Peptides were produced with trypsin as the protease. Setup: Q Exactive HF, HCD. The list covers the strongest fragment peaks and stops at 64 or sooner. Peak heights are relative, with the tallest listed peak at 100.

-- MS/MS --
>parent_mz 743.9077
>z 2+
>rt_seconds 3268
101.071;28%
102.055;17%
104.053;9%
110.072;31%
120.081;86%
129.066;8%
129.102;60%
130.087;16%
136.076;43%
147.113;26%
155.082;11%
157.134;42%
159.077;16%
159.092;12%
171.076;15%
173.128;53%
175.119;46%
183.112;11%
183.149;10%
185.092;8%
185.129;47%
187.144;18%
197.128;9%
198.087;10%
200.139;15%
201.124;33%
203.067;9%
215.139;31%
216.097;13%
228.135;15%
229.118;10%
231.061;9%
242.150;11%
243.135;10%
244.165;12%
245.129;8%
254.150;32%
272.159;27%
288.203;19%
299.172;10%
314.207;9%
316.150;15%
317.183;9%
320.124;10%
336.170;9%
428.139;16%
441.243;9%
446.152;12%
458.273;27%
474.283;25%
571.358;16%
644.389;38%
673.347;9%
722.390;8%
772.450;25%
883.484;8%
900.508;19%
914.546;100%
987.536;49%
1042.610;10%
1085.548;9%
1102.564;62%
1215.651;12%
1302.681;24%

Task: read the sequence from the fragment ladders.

Converting the precursor at m/z 743.9077 (2+) to neutral mass gives 1485.801 Da.

In the y series, reading runs from the C-terminus and begins at water plus a proton (19.018):
y1 175.119: +156.101 = R
y2 288.203: +113.084 = L/I
y3 474.283: +186.080 = W
y5 644.389: +170.106 = perhaps A + V, or G + L/I (order unknown)
y6 772.450: +128.061 = Q
y7 900.508: +128.058 = Q
y8 987.536: +87.028 = S
y9 1102.564: +115.028 = D
y10 1215.651: +113.087 = L/I
y11 1302.681: +87.030 = S
Subtracting the last y ion from MH+: 184.13 = perhaps A + L/I (order unknown)

b fragments, read from the N-terminus, starting with one proton (1.007):
b2 185.129: +184.122 = perhaps A + L/I (order unknown)
b3 272.159: +87.030 = S

That gives <gap 184.122>SLDSQQ<gap 170.106>WLR; these steps do not settle the rest. Each L may be isoleucine.

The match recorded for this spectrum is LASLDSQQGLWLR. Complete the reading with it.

184.122: LA, 184.121 by calculation
170.106: GL, 170.106 by calculation
Peptide mass: 1485.794 Da (calculated).

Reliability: 99%
Identified fragments: y9 (1102.564) | y8 (987.536) | b2 (185.129) | y1 (175.119) | a2 (157.134) | y5 (644.389) | b3-H2O (254.150) | immonium Q (101.071) | b3 (272.159) | y3 (474.283) | y6 (772.450) | y11 (1302.681) | y2 (288.203) | y7 (900.508) | internal SLD (316.150) | immonium W (159.092) | a3 (244.165) | y10 (1215.651) | internal QGL (299.172) | y9-NH3 (1085.548) | y7-NH3 (883.484)